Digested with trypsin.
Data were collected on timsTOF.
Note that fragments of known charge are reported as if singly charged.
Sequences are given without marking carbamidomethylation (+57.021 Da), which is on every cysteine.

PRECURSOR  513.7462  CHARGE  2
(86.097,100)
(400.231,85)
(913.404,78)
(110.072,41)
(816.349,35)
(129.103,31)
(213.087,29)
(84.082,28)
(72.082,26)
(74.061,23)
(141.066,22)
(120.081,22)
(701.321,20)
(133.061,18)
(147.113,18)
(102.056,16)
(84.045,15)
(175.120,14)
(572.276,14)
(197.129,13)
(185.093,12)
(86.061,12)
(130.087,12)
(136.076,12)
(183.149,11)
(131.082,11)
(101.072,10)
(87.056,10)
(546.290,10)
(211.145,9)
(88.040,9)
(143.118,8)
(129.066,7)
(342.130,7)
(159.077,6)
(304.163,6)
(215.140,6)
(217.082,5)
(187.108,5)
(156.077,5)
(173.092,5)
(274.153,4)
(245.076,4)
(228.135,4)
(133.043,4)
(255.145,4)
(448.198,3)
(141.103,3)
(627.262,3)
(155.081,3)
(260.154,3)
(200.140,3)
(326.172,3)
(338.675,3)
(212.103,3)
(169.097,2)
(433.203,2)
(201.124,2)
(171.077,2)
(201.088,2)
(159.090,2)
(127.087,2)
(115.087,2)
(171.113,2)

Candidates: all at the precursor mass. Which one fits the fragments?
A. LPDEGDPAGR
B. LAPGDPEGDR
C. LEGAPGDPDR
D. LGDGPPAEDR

A. The counts of b and y ions that match are 9 for A, 2 for B, 2 for C and 3 for D.

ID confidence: near certain, 99%
Ions assigned: 84.05 [Imm-E-H2O] | 86.10 [Imm-L/I] | 88.04 [Imm-D] | 101.07 [internal AG-CO] | 102.06 [Imm-E] | 129.07 [internal AG] | 141.10 [internal PA-CO] | 169.10 [internal PA] | 175.12 [y1] | 183.15 [a2] | 185.09 [internal PD-CO] | 211.15 [b2] | 213.09 [internal PD] | 217.08 [internal DE-CO] | 245.08 [internal DE] | 326.17 [b3] | 342.13 [internal PDE] | 400.23 [y4] | 448.20 [y9-H2O++] | 572.28 [y6] | 627.26 [b6] | 701.32 [y7] | 816.35 [y8] | 913.40 [y9]